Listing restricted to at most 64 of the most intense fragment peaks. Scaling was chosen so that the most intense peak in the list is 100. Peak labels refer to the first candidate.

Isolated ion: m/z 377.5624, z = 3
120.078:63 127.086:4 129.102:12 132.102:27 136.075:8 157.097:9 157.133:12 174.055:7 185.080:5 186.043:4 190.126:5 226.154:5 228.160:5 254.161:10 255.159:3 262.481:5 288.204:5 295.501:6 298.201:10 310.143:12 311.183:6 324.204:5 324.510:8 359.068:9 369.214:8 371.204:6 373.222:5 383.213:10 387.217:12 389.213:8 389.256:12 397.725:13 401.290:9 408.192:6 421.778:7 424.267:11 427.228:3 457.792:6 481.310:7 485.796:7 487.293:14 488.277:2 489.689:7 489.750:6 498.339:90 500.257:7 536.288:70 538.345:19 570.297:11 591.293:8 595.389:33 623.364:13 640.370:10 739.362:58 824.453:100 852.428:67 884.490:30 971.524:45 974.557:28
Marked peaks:
132.102  y1 +L
401.290  y3 +RI
498.339  y4 +P
595.389  y5 +P
298.201  y5²⁺
226.154  b2 +KP
389.213  b3 +Y
536.288  b4 +F
481.310  y4-NH3
371.204  b3-H2O
408.192  PYF internal
120.078  F immonium
136.075  Y immonium
Rank 1: KPYFPPRIL (very strong, 99%)
Modified residues: none
Chemical formula: C57H87N13O11
Calculated mass: 1129.6648 Da
Error: +0.5 ppm
Bonds covered: 6 of 8
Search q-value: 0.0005
From protein: Piezo-type mechanosensitive ion channel component 1 (PIEZO1, Q92508)
Organism: Homo sapiens

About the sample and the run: Species of origin: Homo sapiens. Recorded for this sample: strain: C1R.B*07:02; material: B-lymphoblastoid cells; genotype: transfected with HLA-B*07:02; treatment: uninfected; extract: HLA class I peptides immunopurified with W6/32 antibody; fraction: pool 5. Keep in mind that nobody digested this sample with a protease before measuring it. The measurements were made on Q Exactive.